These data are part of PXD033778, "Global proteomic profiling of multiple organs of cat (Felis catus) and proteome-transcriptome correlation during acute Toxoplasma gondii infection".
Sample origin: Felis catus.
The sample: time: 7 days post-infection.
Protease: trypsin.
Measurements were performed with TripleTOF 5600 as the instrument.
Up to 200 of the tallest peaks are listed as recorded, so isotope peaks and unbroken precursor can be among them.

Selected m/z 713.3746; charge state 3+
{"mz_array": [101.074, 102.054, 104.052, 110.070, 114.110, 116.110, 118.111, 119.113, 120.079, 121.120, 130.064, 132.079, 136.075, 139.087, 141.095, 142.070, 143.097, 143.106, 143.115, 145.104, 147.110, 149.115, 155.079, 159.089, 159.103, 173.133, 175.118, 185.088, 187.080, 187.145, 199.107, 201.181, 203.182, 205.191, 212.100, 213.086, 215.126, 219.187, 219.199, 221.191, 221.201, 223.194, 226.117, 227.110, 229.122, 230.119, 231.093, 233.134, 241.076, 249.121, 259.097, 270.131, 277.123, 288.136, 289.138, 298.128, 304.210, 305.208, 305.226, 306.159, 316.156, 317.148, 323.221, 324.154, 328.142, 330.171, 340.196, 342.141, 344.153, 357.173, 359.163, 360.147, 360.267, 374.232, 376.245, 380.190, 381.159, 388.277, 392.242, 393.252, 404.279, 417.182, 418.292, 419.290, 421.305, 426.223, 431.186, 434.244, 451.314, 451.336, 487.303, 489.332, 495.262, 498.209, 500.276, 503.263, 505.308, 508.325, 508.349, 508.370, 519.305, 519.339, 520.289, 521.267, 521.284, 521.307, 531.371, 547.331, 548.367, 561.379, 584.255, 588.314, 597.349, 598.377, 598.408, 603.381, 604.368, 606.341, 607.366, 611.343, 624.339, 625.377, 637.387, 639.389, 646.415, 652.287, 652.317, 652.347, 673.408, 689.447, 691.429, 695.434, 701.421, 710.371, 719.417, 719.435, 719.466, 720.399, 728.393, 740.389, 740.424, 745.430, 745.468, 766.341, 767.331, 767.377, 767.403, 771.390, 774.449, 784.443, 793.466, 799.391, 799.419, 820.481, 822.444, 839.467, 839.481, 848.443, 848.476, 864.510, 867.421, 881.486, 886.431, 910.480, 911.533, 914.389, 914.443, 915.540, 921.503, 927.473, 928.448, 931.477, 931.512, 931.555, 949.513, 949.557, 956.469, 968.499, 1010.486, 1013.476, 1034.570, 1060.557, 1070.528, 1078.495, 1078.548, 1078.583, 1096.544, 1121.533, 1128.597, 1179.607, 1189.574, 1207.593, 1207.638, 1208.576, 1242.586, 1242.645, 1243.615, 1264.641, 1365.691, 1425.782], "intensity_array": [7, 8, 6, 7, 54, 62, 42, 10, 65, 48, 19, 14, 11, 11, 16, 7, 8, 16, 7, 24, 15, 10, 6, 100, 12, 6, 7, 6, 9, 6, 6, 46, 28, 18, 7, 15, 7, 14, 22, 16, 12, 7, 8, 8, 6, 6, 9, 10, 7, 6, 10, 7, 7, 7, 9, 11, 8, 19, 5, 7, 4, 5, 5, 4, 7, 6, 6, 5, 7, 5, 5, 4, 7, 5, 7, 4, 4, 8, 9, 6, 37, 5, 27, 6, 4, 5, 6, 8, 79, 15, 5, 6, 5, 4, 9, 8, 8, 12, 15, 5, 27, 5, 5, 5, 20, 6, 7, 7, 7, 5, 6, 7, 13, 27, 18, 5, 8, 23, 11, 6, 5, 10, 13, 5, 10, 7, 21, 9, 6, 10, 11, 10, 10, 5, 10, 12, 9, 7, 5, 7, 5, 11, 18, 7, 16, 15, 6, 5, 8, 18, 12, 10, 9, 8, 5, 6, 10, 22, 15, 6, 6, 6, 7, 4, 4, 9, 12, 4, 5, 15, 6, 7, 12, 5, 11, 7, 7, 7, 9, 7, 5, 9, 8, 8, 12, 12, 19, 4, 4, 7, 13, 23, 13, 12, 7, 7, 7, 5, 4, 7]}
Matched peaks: 102.054 imm E, 114.110 tag reporter, 116.110 tag reporter, 118.111 tag reporter, 119.113 tag reporter, 121.120 tag reporter, 159.089 imm W, 305.208 whole tag, 404.279 b1, 451.314 y1, 519.305 b2, 598.377 y2, 606.341 b3, 691.429 a4, 701.421 b4-H2O, 719.417 b4, 745.468 y3, 848.476 b5, 931.512 b6-H2O, 949.513 b6, 1060.557 y5, 1078.548 b7, 1189.574 b8-H2O, 1207.593 b8
First choice: (itraq8)-VDSLETEEWFFK(itraq8) [very high]
Mods: an iTRAQ 8-plex tag on the N-terminus and an iTRAQ 8-plex tag on K12; Molecular formula: C86[13C]14H148N20[15N]2O29; Calculated mass: 2137.1193 Da; Backbone bonds with an ion: 11 of 11; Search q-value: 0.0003; Protein match: Tyrosine-protein kinase (HCK, A0ABI7ZNP7); Species: Felis catus